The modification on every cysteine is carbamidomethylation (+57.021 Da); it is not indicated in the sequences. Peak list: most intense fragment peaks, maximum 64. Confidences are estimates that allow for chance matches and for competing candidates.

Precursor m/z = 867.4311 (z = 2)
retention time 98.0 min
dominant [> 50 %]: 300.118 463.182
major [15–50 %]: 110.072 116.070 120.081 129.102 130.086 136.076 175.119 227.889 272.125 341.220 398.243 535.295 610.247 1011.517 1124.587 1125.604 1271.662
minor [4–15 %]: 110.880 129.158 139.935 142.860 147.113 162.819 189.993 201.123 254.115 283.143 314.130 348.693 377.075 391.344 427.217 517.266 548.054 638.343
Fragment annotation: 300.118 [b3], 463.182 [b4], 120.081 [imm(F)], 136.076 [imm(Y)], 1011.517 [y9], 272.125 [a3], 535.295 [y5], 398.243 [y4], 341.220 [y3], 610.247 [b5], 129.102 [y1-H2O], 1271.662 [y11], 110.072 [imm(H)], 130.086 [y1-NH3], 147.113 [y1]
Match: [+27.9949]-DGVYFLYEALHGPPK
Posterior probability: 80%
Other candidates: none found
Observed mass: 1732.848 Da

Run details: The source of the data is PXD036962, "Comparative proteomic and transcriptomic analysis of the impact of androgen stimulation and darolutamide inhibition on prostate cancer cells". Sample source (organism): Homo sapiens. Proteolysis: trypsin. Note that the data were acquired on Q Exactive Plus with HCD fragmentation.